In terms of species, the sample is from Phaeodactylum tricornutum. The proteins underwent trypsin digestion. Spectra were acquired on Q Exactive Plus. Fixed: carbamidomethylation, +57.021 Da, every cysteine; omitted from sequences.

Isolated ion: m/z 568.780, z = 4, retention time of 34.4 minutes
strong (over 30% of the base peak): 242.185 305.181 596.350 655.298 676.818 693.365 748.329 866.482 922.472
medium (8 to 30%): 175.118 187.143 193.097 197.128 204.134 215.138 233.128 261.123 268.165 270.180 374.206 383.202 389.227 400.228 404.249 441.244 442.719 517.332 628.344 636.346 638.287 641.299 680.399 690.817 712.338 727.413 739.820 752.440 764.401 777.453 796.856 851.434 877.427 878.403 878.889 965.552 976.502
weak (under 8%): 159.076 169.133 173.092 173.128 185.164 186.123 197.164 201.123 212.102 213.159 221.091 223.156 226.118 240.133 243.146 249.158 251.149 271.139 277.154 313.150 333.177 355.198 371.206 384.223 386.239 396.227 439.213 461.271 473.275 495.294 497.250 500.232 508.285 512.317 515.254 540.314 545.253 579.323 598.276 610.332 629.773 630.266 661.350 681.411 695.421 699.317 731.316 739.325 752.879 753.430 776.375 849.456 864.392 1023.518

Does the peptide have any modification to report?
The answer is no.

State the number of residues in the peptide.
Length: 20 residues.

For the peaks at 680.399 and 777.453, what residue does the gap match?
Between the peaks lies a gap of 97.054, matching proline (P), for which the residue mass is 97.053.

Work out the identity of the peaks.
186.123: y2-H2O, 193.097: a2, 204.134: y2, 221.091: b2, 305.181: y3, 374.206: int PYI, 386.239: y4-H2O, 389.227: y7(2+), 404.249: y4, 473.275: int PYIV, 517.332: y5, 598.276: b10(2+), 655.298: b11(2+), 680.399: y6, 690.817: b12(2+), 739.325: b13-H2O(2+), 739.820: b13-NH3(2+), 748.329: b13(2+), 777.453: y7, 796.856: b14(2+)

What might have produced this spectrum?
1. GYFEDRRPSSNADPYIVTGK, 0.99
Apparently also in the isolation window: HLYTLVVTDAEKADK, charge 3, m/z 568.31; its peaks: 251.149: b2, 333.177: y3, 461.271: y4, 628.344: b5, 661.350: y6, 727.413: b6, 776.375: y7, 877.427: y8